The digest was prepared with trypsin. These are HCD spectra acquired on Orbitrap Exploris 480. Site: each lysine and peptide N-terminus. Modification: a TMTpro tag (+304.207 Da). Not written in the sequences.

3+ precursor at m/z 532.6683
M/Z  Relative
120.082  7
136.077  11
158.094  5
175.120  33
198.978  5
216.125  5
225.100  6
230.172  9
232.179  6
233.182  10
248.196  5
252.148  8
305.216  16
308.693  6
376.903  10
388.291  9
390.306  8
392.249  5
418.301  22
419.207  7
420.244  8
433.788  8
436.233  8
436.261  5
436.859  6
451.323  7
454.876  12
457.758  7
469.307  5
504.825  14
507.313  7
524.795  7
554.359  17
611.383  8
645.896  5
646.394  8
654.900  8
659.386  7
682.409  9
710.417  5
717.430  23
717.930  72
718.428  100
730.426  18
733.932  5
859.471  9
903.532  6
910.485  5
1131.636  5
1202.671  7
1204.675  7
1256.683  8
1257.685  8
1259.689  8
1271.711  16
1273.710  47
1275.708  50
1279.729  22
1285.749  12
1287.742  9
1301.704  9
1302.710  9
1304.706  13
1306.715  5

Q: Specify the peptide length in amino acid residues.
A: A total of 9 residues.

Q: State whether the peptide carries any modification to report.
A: No, none to report.

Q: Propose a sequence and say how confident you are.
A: KEAAVNSLR
Match confidence: 99%

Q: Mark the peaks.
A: 158.09 is y1-NH3, 175.12 is y1, 305.22 is whole tag, 433.79 is b2²⁺, 469.31 is b3²⁺, 504.83 is b4²⁺, 554.36 is b5²⁺, 611.38 is b6²⁺, 645.90 is b7-H2O²⁺, 654.90 is b7²⁺, 659.39 is y6, 730.43 is y7, 859.47 is y8

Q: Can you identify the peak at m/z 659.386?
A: The peak at m/z 659.386 is assigned to y6, which represents the last 6 residues (AVNSLR), charge 1+.

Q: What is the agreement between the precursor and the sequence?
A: Error in ppm: +11.2 (calculated m/z 532.6623).

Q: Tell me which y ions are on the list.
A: y1, y6, y7 and y8.